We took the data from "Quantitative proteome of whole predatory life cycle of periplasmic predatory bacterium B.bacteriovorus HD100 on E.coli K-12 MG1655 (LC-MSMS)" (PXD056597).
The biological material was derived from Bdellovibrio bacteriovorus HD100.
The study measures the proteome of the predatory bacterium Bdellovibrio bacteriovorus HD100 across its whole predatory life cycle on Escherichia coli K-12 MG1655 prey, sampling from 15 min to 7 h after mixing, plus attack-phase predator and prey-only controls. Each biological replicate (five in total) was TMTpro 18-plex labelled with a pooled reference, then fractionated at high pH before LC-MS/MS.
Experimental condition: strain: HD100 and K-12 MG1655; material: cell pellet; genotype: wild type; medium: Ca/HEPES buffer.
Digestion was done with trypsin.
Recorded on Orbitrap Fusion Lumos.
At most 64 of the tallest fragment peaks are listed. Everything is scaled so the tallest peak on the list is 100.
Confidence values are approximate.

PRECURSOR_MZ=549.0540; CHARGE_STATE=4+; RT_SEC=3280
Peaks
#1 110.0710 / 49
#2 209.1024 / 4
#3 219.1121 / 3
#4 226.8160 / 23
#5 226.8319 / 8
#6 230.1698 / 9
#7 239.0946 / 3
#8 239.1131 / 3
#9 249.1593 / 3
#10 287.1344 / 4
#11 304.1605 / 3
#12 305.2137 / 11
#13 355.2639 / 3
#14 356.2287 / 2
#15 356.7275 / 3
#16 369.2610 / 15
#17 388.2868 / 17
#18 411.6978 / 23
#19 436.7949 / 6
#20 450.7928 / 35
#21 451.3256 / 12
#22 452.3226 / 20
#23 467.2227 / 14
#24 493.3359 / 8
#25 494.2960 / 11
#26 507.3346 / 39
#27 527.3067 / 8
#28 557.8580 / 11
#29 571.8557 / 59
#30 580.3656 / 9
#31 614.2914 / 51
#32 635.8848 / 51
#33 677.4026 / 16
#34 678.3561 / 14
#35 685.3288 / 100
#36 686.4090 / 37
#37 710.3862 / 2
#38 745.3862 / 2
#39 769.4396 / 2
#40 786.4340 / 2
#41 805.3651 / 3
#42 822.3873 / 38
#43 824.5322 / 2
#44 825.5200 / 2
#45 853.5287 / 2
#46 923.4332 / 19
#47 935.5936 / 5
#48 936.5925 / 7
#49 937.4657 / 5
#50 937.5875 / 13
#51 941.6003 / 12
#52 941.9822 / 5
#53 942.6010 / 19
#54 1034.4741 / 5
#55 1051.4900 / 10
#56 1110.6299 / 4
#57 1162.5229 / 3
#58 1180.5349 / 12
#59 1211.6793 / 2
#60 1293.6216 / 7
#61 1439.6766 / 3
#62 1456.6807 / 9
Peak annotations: 110.0710: Imm-H | 209.1024: internal HA | 219.1121: internal AF | 239.1131: internal TH | 287.1344: y2-NH3 | 304.1605: y2 | 305.2137: whole tag | 369.2610: b1^2 | 411.6978: y6^2 | 450.7928: b2^2 | 467.2227: y3 | 507.3346: b3^2 | 527.3067: b8^3 | 571.8557: b4^2 | 614.2914: y4 | 635.8848: b5^2 | 677.4026: b6-H2O^2 | 685.3288: y5 | 686.4090: b6^2 | 805.3651: y6-NH3 | 822.3873: y6 | 923.4332: y7 | 1034.4741: y8-NH3 | 1051.4900: y8 | 1162.5229: y9-H2O | 1180.5349: y9 | 1293.6216: y10 | 1456.6807: y11
Interpretation: [+304.2071]-K[+304.2071]YLEQTHAFYER
Chance of being right: 99%
Modified residues: a TMTpro tag on the N-terminus and a TMTpro tag on K1
Chemical formula: C89[13C]14H155N21[15N]4O27
Monoisotopic mass: 2192.1875 Da
Precursor mass error: -0.3 ppm
Explained intensity: 72%
Bond coverage: 10 of 11
Protein match: DedA protein (dedA, Q6MRJ9)
Observed mass: 2192.187 Da
Order not fixed by the main ion series: E11-R12